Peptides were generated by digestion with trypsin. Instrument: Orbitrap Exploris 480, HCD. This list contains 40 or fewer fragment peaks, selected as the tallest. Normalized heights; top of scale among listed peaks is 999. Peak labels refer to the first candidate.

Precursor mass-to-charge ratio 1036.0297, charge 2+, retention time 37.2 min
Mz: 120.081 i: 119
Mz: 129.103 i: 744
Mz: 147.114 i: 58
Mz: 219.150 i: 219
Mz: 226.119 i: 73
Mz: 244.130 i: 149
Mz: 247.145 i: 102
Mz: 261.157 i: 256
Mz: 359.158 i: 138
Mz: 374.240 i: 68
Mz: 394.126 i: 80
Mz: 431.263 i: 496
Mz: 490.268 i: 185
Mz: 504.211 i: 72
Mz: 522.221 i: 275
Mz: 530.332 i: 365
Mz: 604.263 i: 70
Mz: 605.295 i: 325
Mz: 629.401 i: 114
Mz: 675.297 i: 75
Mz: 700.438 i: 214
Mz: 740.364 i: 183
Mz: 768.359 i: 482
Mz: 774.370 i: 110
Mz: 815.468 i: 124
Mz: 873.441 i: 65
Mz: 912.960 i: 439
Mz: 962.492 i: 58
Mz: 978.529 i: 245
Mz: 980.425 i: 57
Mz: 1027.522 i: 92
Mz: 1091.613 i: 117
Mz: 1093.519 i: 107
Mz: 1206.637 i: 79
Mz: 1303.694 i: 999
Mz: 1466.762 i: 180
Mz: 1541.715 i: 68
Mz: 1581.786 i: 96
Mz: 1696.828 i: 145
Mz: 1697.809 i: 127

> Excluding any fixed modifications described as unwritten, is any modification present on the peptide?
Nope.

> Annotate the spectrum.
y1 +K = 147.11, y2 +N = 261.16, y3 +L = 374.24, y4 +G = 431.26, y5 +V = 530.33, y6 +V = 629.40, y7 +A = 700.44, y8 +D = 815.47, y9 +Y = 978.53, y10 +I = 1091.61, y11 +D = 1206.64, y12 +P = 1303.69, y13 +Y = 1466.76, y14 +D = 1581.79, y16++ +KD = 912.96, y17++ +V = 962.49, b2 +FV = 247.15, b4 +KD = 490.27, b5 +D = 605.30, b6 +Y = 768.36, b9 +PDI = 1093.52, b13 = 1541.72, b15 +VG = 1697.81, y1-H2O = 129.10, y2-NH3 = 244.13, a2 = 219.15, a6 = 740.36, parent-NH3++ = 1027.52, internal-KDD = 359.16, internal-DDY = 394.13, internal-KDDY = 522.22, internal-PDIYD = 604.26, internal-PDIYDA = 675.30, immonium F = 120.08

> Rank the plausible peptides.
FVKDDYPDIYDAVVGLNK (almost certain)

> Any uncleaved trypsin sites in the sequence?
1; cleavage was missed after K3.

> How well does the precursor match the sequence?
That is an error of +6.7 ppm, since the calculated m/z is 1036.0228.